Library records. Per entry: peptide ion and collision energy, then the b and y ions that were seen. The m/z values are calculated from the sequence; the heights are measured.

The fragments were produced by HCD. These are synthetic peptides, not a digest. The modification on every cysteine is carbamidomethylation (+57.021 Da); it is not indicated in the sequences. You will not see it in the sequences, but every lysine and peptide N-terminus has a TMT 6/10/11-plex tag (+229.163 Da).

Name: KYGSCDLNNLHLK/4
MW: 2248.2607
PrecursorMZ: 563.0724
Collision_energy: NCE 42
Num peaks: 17
294.218 3 b1 2+
313.713 15 y3 2+
375.749 3 b2 2+
376.276 49 y1
404.260 5 b3 2+
447.776 7 b4 2+
489.360 57 y2
527.791 7 b5 2+
585.305 100 b6 2+
587.428 3 b1
626.419 19 y3
641.847 16 b7 2+
698.868 30 b8 2+
739.503 2 y4
755.890 15 b9 2+
812.432 2 b10 2+
1169.603 2 b6

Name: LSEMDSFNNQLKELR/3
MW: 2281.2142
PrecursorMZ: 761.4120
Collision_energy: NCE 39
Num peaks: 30
175.119 89 y1
288.203 100 y2
343.254 66 b1
387.755 5 y4 2+
417.246 20 y3
430.286 29 b2
444.297 5 y5 2+
508.327 4 y6 2+
559.329 61 b3
565.348 9 y7 2+
622.370 7 y8 2+
690.369 24 b4
695.904 4 y9 2+
739.420 39 y10 2+
774.503 9 y4
796.933 3 y11 2+
805.396 82 b5
862.454 5 y12 2+
887.588 9 y5
892.428 31 b6
933.495 4 b12 2+
970.491 6 y14 2+
998.017 4 b13 2+
1015.646 4 y6
1039.497 9 b7
1054.559 9 b14 2+
1129.689 5 y7
1153.540 5 b8
1243.732 5 y8
1267.583 4 b9

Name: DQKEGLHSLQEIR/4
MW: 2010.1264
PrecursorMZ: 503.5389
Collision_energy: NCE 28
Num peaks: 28
175.119 10 y1
273.156 1 y4 2+
288.203 43 y2
329.698 2 y5 2+
345.197 6 b1
373.214 3 y6 2+
415.760 3 b3 2+
417.246 10 y3
422.912 49 b7 3+
441.743 20 y7 2+
451.922 52 b8 3+
480.282 29 b4 2+
489.617 13 b9 3+
498.285 1 y8 2+
508.792 32 b5 2+
526.796 8 y9 2+
532.303 19 b10 3+
545.304 37 y4
556.319 5 y12 3+
565.335 100 b6 2+
575.318 40 b11 3+
613.012 5 b12 3+
633.864 14 b7 2+
658.388 18 y5
677.380 4 b8 2+
733.922 2 b9 2+
745.420 32 y6
882.479 2 y7

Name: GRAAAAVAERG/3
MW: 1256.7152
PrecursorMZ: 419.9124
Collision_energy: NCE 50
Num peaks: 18
181.095 27 y3 2+
222.150 95 b2 2+
232.140 95 y2
257.669 14 b3 2+
287.192 84 b1
293.187 30 b4 2+
328.706 62 b5 2+
361.183 22 y3
364.224 84 b6 2+
413.758 32 b7 2+
432.220 100 y4
531.289 54 y5
585.367 11 b4
602.326 38 y6
656.404 32 b5
673.363 22 y7
727.441 35 b6
744.400 14 y8

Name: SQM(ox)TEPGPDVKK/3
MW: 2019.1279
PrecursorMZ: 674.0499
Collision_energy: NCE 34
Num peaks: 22
317.202 7 b1
367.270 3 y2 2+
376.276 8 y1
416.805 95 y3 2+
445.261 8 b2
522.845 13 y5 2+
551.355 4 y6 2+
592.296 4 b3
599.882 100 y7 2+
664.403 16 y8 2+
693.344 3 b4
714.927 8 y9 2+
733.534 4 y2
822.386 21 b5
822.937 4 b11 2+
832.602 2 y3
852.474 1 y11 2+
976.461 3 b7
1044.682 3 y5
1101.703 2 y6
1188.540 6 b9
1198.756 6 y7

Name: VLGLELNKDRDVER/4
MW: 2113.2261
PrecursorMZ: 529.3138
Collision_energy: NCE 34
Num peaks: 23
175.119 66 y1
304.162 2 y2
329.239 13 b1
337.683 33 y5 2+
382.886 1 y7 3+
403.230 15 y3
442.323 8 b2
458.595 63 y9 3+
499.344 32 b3
501.609 2 y10 3+
518.257 6 y4
532.999 9 b10 3+
558.311 7 y12 3+
571.342 26 b11 3+
596.006 19 y13 3+
604.365 7 b12 3+
612.428 22 b4
647.379 100 b13 3+
687.389 2 y9 2+
720.945 24 b9 2+
741.471 35 b5
836.963 8 y12 2+
893.505 13 y13 2+